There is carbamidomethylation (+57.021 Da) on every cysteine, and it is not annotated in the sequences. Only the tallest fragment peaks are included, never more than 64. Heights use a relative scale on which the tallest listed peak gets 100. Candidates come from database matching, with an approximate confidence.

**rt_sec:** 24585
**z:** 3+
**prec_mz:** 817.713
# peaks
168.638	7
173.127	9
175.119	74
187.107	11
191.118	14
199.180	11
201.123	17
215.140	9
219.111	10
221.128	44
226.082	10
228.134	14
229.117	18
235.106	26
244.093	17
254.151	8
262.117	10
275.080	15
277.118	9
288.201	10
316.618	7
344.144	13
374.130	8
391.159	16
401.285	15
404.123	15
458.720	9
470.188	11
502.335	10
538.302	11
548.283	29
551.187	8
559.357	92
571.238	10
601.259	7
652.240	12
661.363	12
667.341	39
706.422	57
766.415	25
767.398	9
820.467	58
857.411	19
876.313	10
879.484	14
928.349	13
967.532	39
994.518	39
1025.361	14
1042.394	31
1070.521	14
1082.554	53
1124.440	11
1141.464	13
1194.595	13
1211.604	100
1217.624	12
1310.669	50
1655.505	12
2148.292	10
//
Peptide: TFCNEFENVVEDFNFGTLIR
Estimated confidence: 99%
Calculated mass: 2450.1213 Da
Matched intensity: 66%
Bonds covered: 14 of 19
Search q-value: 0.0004
Neutral mass: 2450.117 Da
Stretches of unproven order: T1-E5, F6-E7
Fragment matches: y1 (175.119) | internal VE-CO (201.123) | internal TL (215.140) | a2 (221.128) | internal NE-H2O (226.082) | internal VE (229.117) | internal NE (244.093) | internal FN (262.117) | internal CN (275.080) | internal EF (277.118) | y2 (288.201) | internal VED (344.144) | internal NEF (391.159) | y3 (401.285) | internal CNE (404.123) | y4 (502.335) | internal FCNE (551.187) | y5 (559.357) | b5 (652.240) | y6 (706.422) | y7 (820.467) | b7 (928.349) | y8 (967.532) | b8-NH3 (1025.361) | b8 (1042.394) | y9 (1082.554) | b9-NH3 (1124.440) | b9 (1141.464) | y10 (1211.604) | y11 (1310.669)

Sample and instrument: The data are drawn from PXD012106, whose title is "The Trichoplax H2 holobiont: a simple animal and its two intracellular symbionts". Sample organism: Trichoplax sp. H2. Conditions of this sample: material: whole animals. Proteolysis: trypsin. The measurements used Q Exactive as the mass spectrometer and HCD for fragmentation.